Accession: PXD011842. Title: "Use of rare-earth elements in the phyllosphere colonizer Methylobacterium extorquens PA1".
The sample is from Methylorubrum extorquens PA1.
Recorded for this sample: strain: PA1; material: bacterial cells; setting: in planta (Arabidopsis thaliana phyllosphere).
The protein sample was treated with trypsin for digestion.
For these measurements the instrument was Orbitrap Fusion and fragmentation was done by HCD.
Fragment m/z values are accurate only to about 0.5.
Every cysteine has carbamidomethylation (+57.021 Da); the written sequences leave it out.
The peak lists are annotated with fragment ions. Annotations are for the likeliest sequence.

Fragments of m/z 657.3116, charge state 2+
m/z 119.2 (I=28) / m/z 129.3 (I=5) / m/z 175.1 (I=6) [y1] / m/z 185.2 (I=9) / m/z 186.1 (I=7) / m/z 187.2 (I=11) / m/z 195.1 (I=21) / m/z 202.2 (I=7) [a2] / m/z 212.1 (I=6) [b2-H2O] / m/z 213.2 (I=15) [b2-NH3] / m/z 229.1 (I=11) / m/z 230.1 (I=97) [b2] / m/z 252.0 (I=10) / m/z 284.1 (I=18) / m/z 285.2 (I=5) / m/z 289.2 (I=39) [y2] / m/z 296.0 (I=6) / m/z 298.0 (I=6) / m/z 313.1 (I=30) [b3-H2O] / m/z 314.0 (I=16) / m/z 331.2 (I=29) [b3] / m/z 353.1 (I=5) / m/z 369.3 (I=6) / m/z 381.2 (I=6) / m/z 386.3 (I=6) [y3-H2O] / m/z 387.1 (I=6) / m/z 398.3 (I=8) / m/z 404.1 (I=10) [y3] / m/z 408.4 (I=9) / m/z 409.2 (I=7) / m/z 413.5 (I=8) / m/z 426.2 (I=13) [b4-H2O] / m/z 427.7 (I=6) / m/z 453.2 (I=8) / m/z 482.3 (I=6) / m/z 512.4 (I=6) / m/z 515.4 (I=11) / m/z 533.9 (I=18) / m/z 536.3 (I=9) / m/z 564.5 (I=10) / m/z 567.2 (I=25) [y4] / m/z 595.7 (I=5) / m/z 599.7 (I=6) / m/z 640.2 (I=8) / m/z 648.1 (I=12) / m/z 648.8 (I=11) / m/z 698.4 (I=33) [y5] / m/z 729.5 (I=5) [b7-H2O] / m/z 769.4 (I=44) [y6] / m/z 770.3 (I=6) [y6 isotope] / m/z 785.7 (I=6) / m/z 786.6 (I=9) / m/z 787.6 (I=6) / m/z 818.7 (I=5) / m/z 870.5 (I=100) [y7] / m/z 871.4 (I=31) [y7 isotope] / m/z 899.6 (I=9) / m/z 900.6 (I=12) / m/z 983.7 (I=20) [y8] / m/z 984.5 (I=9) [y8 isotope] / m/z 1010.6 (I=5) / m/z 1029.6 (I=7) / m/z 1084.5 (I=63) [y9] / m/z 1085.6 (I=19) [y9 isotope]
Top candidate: TQTLTAMYDNR (99%)
Modified residues: none
Formula: C54H88N16O20S
Error: +0.4 ppm
Backbone bonds with an ion: 9 of 10
Measured neutral mass: 1312.609 Da
Stretches of unproven order: T1-Q2